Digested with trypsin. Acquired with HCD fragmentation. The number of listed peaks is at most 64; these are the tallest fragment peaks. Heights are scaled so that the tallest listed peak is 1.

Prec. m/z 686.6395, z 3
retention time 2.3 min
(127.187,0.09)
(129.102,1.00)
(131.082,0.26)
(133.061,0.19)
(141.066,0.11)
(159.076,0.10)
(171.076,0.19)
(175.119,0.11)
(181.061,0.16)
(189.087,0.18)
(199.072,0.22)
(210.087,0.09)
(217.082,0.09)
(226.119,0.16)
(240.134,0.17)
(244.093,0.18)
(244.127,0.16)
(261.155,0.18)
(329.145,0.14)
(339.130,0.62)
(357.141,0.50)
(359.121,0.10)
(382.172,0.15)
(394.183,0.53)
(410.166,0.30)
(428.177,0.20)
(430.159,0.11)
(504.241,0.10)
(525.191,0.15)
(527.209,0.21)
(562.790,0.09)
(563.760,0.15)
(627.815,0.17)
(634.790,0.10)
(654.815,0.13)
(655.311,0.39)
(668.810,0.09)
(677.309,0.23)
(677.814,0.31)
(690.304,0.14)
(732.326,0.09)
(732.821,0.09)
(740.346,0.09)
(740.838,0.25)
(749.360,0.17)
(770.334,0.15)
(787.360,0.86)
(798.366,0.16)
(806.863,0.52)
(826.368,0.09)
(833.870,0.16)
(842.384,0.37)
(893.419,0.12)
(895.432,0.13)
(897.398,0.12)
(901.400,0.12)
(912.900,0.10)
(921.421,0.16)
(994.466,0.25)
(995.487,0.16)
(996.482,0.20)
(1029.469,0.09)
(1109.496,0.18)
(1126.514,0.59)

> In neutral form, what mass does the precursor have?
2056.897 Da, which is the difference m/z − 1.00728 multiplied by 3.

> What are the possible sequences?
#1 ESGTADQDKPGANPGENEKN 0.99

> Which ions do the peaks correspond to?
787.360 → y7
1126.514 → y11
394.183 → y7(2+)
806.863 → y15(2+)
357.141 → b4-18
842.384 → y16(2+)
131.082 → y2(2+)
740.838 → y14-17(2+)
199.072 → b2-18
527.209 → int. PGENE
428.177 → b5-18
133.061 → y1
244.093 → int. DQ
189.087 → a2
261.155 → y2
1109.496 → y11-17
627.815 → y12(2+)
749.360 → y14(2+)
921.421 → y18(2+)
244.127 → y2-17
833.870 → y16-17(2+)
226.119 → int. PGA
563.760 → y11(2+)
770.334 → y7-17
690.304 → y6
901.400 → y8
430.159 → int. ADQD
141.066 → int. GT-18
359.121 → int. DQD
912.900 → y18-17(2+)
159.076 → int. GT
504.241 → y4
740.346 → y14-18(2+)
217.082 → b2
1029.469 → y10

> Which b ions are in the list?
b2.

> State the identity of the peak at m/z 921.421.
For m/z 921.421, the assignment is y18(2+): the last 18 residues (GTADQDKPGANPGENEKN), charge 2+.